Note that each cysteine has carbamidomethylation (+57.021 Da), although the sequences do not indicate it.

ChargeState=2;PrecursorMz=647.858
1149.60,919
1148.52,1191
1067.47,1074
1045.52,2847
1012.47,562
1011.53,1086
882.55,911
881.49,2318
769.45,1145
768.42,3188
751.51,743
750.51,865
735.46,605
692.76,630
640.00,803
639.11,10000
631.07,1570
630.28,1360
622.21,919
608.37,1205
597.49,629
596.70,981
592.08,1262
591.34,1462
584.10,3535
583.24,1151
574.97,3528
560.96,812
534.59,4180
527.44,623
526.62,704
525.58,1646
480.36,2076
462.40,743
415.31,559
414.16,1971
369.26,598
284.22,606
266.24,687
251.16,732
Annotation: y2+ +HK at 284.22, y4+ +PV at 480.36, y5+ +K at 608.37, y6+ +C at 768.42, y7+ +L at 881.49, y8+ +W at 1067.47, y8++ at 534.59, b3+ +INW at 414.16, b8+ at 1011.53, b9+ +H at 1148.52, b9++ at 574.97, y2-H2O+ at 266.24, y4-H2O+ at 462.40, y5-NH3+ or y9++ at 591.34, p-H2O++ at 639.11, b3+ iso1 at 415.31, y6+ iso1 at 769.45, y7+ iso1 at 882.55, b8+ iso1 at 1012.47, b9+ iso1 at 1149.60
ID: INWLCKPVHK - 99%
Modified residues: only the fixed ones
Molecular formula: C60H95N17O13S
Calculated monoisotopic mass: 1293.7016 Da
Bond coverage: 7 of 9
Stretches of unproven order: I1-N2, P7-V8

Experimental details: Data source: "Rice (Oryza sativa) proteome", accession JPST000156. Taxon: Oryza sativa. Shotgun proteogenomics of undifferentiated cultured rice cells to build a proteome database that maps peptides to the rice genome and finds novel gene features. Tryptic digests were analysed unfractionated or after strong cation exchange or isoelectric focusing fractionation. Sample details: material: undifferentiated cultured cells; extract: tryptic digest. Enzymatic digestion was performed using trypsin. Mass spectrometer used: LTQ Orbitrap. The fragment scans are low resolution (about ±0.5 m/z).